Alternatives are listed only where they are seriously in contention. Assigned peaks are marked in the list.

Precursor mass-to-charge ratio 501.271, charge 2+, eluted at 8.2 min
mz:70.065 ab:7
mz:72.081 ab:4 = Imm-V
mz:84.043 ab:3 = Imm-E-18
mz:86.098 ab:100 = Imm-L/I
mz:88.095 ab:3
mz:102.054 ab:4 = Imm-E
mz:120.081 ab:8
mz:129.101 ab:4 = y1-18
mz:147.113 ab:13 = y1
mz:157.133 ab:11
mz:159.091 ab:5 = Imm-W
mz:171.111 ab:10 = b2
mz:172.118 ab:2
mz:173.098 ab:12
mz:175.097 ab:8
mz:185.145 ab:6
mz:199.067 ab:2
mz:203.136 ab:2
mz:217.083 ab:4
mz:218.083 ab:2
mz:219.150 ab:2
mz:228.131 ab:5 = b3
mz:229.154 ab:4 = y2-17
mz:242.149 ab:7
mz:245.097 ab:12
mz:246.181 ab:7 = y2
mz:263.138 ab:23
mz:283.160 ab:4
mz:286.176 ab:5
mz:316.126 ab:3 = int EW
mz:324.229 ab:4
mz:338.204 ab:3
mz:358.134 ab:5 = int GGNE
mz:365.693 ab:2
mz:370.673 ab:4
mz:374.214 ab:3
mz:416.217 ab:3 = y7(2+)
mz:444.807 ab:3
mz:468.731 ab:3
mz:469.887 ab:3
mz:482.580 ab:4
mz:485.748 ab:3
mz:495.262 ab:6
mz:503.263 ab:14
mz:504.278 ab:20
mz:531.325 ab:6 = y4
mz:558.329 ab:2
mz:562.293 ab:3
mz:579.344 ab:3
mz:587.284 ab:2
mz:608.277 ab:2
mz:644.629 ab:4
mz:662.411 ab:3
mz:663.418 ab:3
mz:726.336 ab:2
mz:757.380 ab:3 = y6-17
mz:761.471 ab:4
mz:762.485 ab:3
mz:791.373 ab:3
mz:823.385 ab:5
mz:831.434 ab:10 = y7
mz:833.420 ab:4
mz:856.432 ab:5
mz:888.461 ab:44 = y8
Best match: IGGNEWVVK
Chance of being right: 99%
Alternatives: none
Modifications: none; Matched intensity: 49%; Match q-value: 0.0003; Neutral mass: 1000.527 Da

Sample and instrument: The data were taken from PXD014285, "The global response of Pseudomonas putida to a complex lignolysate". Source organism: Pseudomonas putida KT2440. Sample details: strain: KT2440; material: cell pellet; time: 10 hours. The proteins were cleaved with trypsin. The spectra were recorded on 6550 iFunnel Q-TOF LC/MS.